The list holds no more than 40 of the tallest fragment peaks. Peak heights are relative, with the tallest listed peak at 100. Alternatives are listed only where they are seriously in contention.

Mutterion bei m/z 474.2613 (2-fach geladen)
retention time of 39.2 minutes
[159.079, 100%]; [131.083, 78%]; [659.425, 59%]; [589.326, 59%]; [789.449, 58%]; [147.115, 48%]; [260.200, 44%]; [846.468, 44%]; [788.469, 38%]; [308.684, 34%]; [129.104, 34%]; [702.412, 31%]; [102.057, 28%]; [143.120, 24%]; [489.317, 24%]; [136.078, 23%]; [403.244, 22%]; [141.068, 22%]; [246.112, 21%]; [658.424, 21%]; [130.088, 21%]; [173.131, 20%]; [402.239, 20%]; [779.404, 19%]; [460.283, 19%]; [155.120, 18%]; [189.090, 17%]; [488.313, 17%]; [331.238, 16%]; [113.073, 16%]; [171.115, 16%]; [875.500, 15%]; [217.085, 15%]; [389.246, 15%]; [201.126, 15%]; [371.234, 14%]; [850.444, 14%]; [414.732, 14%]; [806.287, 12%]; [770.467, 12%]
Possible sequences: {"TGSLEEALK": "99%"}
Mods: none; Molecular formula: C40H70N10O16; Theoretical neutral mass: 946.4971 Da; Error: +11.5 ppm; Backbone bonds with an ion: 8 of 8; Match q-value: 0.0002; From protein: NADP-dependent malic enzyme (RAK27_14050, A0AAW9K4X3)
Fragment matches:
mz,ion
102.06,imm E
129.10,y1-H2O
130.09,y1-NH3
131.08,a2
141.07,b2-H2O
147.12,y1
159.08,b2
173.13,internal SL-CO
201.13,internal SL
246.11,b3
260.20,y2
331.24,y3
414.73,y8-H2O++
460.28,y4
589.33,y5
702.41,y6
789.45,y7
846.47,y8

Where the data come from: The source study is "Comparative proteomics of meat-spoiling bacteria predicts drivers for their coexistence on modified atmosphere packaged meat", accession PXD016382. The protein sample was treated with trypsin for digestion. MS2 spectra: HCD, acquired on Q Exactive HF-X.